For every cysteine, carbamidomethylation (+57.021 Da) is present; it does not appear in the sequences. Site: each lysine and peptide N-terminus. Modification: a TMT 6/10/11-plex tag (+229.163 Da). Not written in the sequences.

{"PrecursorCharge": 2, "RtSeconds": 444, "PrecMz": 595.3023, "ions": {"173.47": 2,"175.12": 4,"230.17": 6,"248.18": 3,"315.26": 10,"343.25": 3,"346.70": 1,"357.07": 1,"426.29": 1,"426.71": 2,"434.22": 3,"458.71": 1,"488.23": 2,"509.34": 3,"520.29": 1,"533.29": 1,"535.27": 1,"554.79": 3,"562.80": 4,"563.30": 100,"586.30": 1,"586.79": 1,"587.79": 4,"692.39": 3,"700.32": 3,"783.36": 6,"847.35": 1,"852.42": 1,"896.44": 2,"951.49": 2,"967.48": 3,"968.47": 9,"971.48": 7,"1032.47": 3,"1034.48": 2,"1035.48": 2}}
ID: IM(ox)HECVR (90%)
Mods: oxidation on M2; Molecular formula: C46[13C]4H85N14[15N]O14S2; Precursor mass error: -3.9 ppm; Explained intensity: 72%; Cleavages seen: 5 of 6; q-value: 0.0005; Protein match: MIF4G domain-containing protein (CTHT_0071550, G0SFP0); Residues: 1351-1357; Taxon: Chaetomium thermophilum; Measured neutral mass: 1188.590 Da
Matched peaks: y1 at 175.12, cleaved tag at 230.17, a1 at 315.26, b1 at 343.25, b2-CH4SO at 426.29, y3 at 434.22, b5++ at 458.71, p-CH4SO++ at 563.30, p-H2O++ at 586.30, p-NH3++ at 586.79, b4-CH4SO at 692.39, y5 at 700.32, y6-CH4SO at 783.36, y6 at 847.35, b5-CH4SO at 852.42, b6-CH4SO at 951.49

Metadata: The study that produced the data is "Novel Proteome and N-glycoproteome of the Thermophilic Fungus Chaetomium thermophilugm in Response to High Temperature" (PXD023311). The origin of the sample is Thermochaetoides thermophila. Experimental condition: strain: CGMCC 3.17990; material: mycelium; medium: CCM medium; time: 3 days growth; temperature: 30, 50 and 55 °C mixed in one TMT set; fraction: 16. Protein digestion was performed with trypsin. Run on Q Exactive Plus, fragmented with HCD.